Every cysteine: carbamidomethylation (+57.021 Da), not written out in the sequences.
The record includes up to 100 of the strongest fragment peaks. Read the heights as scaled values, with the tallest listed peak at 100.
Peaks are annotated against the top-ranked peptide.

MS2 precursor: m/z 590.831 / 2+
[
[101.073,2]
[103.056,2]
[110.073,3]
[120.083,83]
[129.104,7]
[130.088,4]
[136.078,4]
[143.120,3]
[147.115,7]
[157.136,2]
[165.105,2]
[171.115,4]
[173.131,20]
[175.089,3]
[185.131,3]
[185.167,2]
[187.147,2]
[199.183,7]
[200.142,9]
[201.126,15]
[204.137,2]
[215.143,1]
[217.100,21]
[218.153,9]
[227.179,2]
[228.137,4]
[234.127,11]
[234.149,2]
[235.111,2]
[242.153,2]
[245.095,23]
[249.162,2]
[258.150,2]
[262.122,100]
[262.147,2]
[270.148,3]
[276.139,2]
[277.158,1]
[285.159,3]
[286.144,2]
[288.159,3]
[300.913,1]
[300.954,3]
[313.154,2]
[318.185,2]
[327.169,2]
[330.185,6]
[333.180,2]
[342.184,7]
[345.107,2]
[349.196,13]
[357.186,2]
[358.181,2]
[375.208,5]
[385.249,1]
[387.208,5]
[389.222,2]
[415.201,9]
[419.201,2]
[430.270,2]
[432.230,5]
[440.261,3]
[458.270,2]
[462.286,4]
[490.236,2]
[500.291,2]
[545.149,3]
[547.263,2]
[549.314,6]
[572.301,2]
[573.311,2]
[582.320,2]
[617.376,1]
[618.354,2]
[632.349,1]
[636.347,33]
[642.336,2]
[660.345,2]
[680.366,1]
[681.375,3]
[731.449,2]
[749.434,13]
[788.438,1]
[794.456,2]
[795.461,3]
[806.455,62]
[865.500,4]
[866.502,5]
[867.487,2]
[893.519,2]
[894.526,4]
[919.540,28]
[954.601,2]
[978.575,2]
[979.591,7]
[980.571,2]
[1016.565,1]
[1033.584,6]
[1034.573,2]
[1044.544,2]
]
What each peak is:
* 147.12 = y1 +K
* 218.15 = y2 +A
* 349.20 = y3 +M
* 462.29 = y4 +L
* 549.31 = y5 +S
* 636.35 = y6 +S
* 749.43 = y7 +I
* 806.46 = y8 +G
* 919.54 = y9 +I
* 1033.58 = y10 +N
* 262.12 = b2 +FN
* 375.21 = b3 +I
* 432.23 = b4 +G
* 632.35 = b6 +IS
* 129.10 = y1-H2O
* 130.09 = y1-NH3
* 200.14 = y2-H2O
* 201.13 = y2-NH3
* 788.44 = y8-H2O
* 1016.57 = y10-NH3
* 245.10 = b2-NH3
* 358.18 = b3-NH3
* 415.20 = b4-NH3
* 234.13 = a2
* 582.32 = precursor-NH3(2+)
* 143.12 = internal-IG-CO
* 171.12 = internal-IG
* 228.14 = internal-NI
* 258.15 = internal-GIS
* 270.15 = internal-ISS-H2O
* 285.16 = internal-NIG
* 288.16 = internal-ISS
* 419.20 = internal-SSLM
* 120.08 = F immonium
Suggested sequence: FNIGISSLMAK
ID confidence: high, 99%
Modifications: none
Matched intensity: 71%
Bonds covered: 10 of 10
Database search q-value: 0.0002
Observed mass: 1179.647 Da
Order taken from the database: none

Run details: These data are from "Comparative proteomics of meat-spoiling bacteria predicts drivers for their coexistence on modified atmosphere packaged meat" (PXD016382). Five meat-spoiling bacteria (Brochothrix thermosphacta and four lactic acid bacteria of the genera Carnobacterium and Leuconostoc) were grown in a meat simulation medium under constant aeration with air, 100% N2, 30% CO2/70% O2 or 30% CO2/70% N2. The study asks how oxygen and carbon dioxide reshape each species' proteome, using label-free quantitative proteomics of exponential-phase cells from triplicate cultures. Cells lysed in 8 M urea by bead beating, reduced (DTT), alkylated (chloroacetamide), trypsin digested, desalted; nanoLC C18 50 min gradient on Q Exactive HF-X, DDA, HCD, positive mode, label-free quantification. Recorded for this sample: material: bacterial cells; medium: meat simulation medium; time: exponential growth phase. Digest: trypsin. Spectra were acquired by HCD fragmentation; the instrument was Q Exactive HF-X.